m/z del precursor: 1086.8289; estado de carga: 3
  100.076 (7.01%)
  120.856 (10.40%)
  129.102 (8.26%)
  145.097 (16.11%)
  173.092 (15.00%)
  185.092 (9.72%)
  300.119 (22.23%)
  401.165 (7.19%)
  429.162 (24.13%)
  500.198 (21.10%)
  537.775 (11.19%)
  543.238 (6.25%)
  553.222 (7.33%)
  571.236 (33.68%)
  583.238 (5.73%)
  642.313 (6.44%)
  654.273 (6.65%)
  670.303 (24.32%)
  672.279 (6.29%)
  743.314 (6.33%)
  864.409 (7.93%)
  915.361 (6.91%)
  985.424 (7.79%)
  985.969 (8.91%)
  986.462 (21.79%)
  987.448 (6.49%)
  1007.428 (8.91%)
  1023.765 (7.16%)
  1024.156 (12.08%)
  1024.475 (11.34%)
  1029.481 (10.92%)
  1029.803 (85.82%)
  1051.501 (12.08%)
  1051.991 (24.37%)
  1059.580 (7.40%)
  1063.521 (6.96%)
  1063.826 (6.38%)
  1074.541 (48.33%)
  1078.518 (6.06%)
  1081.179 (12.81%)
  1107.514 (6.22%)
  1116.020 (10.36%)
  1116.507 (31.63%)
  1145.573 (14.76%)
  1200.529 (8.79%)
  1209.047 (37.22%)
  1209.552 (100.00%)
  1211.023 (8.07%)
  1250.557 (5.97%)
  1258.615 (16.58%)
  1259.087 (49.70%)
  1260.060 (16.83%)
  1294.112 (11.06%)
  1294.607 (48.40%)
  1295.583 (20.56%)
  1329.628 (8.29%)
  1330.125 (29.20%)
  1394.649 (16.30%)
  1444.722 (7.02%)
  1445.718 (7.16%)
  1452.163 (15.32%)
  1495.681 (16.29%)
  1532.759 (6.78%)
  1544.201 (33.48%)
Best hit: ATPSDEAAVWEMGMNHSGELAPLCEMTRPK
Probability correct: 0.90
Molecular formula: C137H216N38O46S4
Mass error: +1.1 ppm
Bonds covered: 12 of 29
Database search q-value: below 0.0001
Fragment annotation: y21^2 isotope at 1209.552; y9 at 1074.541; y21^2 at 1209.047; internal-PSDEAA at 571.236; internal-PSDE at 429.162; internal-PSD at 300.119; internal-PSDEA at 500.198; a2 at 145.097; b2 at 173.092; y10 at 1145.573; y19^2 at 1051.501; y9^2 at 537.775; y23^2 at 1294.112; y20^2 at 1116.020; y18^2 at 985.969; y21-NH3^2 at 1200.529; y24^2 at 1329.628; y1-H2O at 129.102; y7 at 864.409; internal-TPSD at 401.165; y13 isotope at 1445.718; y13 at 1444.722; b7-H2O at 654.273; b8 at 743.314; b7 at 672.279; y20-NH3^2 at 1107.514; b6-H2O at 583.238

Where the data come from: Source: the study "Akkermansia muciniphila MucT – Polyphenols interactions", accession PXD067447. The sample under study is from Akkermansia muciniphila ATCC BAA-835. The sample: strain: MucT (ATCC BAA-835); material: cells; medium: basal medium; treatment: vehicle control; time: 21 h. For digestion, trypsin was used. Acquisition details: instrument Orbitrap Exploris 480, fragmentation HCD.